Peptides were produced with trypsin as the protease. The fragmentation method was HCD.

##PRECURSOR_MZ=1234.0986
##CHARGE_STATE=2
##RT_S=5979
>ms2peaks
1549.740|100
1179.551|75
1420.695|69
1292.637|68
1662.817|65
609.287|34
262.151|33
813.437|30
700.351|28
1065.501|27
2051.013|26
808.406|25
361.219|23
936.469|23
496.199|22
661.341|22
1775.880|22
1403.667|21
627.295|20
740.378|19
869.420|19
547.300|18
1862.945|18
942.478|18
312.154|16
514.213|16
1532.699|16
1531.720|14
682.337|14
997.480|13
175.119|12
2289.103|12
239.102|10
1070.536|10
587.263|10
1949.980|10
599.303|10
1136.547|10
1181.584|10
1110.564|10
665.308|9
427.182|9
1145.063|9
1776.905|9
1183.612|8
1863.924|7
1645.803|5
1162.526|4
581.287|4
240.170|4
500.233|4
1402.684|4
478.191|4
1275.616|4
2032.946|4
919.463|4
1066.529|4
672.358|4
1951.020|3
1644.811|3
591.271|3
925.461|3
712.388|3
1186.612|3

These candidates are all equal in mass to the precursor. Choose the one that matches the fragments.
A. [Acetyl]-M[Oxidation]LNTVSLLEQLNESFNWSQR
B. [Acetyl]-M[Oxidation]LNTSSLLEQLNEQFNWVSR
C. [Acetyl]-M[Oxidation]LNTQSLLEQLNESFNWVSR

B, which is [Acetyl]-M[Oxidation]LNTSSLLEQLNEQFNWVSR.

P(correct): 0.99
Peak labels: 1549.74 y12; 1179.55 y9; 1420.70 y11; 1292.64 y10; 1662.82 y13; 262.15 y2; 1065.50 y8; 2051.01 y17; 808.41 y6; 361.22 y3; 936.47 y7; 661.34 y5; 1403.67 y11-17; 547.30 y4; 1862.95 y15; 1532.70 y12-17; 1531.72 b13; 175.12 y1; 1949.98 y16; 1645.80 y13-17; 1162.53 y9-17; 1402.68 b12; 1275.62 y10-17; 1644.81 y13-18